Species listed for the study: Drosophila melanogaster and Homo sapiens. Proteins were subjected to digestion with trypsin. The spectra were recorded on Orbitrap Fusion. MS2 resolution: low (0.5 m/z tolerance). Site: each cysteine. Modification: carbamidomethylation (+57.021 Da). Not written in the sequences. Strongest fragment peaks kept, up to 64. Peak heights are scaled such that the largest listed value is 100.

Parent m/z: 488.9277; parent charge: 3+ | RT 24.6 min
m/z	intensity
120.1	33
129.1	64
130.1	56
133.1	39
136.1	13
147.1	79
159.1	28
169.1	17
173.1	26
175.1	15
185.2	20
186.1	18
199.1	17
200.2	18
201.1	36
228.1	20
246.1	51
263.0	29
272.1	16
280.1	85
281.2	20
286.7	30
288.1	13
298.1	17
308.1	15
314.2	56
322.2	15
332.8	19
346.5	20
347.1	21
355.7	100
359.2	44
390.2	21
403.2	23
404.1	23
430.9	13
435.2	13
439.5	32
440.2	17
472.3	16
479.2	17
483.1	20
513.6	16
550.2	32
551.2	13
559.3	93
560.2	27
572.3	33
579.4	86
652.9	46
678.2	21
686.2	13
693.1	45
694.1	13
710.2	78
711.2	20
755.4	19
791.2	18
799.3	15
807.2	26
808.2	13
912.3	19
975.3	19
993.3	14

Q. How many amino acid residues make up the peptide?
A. Number of residues: 12.

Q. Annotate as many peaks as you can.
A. 355.7 = b5^2, 559.3 = y5, 579.4 = y10^2, 280.1 = a2, 147.1 = y1, 710.2 = b5, 129.1 = y1-H2O, 246.1 = y2, 652.9 = y11^2, 359.2 = y3, 133.1 = a1, 120.1 = immonium F, 560.2 = y5 isotope, 807.2 = b6, 404.1 = b6^2, 228.1 = y2-H2O, 483.1 = precursor-H2O^3, 711.2 = b5 isotope, 755.4 = y7, 298.1 = b4^2, 472.3 = y4, 308.1 = b2, 993.3 = b8, 808.2 = b6 isotope

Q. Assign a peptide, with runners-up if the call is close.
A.
  CFMRDPVSILVK (almost certain)

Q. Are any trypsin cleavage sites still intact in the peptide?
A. 1, namely after R4.

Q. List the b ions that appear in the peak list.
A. b2, b4, b5, b6 and b8.